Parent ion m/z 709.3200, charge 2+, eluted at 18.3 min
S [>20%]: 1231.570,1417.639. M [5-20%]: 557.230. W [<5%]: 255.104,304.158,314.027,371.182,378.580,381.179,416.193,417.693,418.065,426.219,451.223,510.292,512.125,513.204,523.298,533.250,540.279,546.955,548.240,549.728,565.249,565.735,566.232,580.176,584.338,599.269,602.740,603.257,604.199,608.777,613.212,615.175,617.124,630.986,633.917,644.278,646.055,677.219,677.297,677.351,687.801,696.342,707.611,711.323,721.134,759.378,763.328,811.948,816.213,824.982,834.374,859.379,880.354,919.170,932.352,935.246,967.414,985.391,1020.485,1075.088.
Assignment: GEPPADREDFER
Conf.: fairly high
Modifications: none | Error: -1.1 ppm | Explained intensity: 58% | Cleavages seen: 4 of 11 | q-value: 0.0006 | Protein match: Ferredoxin-1 (fdxA, Q45972) | Observed mass: 1416.625 Da
Identified fragments:
| m/z | ion |
|---|---|
| 304.16 | y2 |
| 381.18 | b4 |
| 417.69 | b8-H2O^2 |
| 451.22 | y3 |
| 548.24 | y4-H2O |
| 677.30 | y5-H2O |
| 834.37 | b8-H2O |
| 967.41 | b9 |
| 1231.57 | y10 |
| 1417.64 | precursor |

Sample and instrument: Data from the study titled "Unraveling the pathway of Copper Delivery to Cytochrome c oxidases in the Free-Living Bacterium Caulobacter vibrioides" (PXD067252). The sample originates from Caulobacter vibrioides NA1000. Recorded for this sample: strain: NA1000; material: whole cells. Peptides were generated by digestion with trypsin. Data were collected on timsTOF Pro.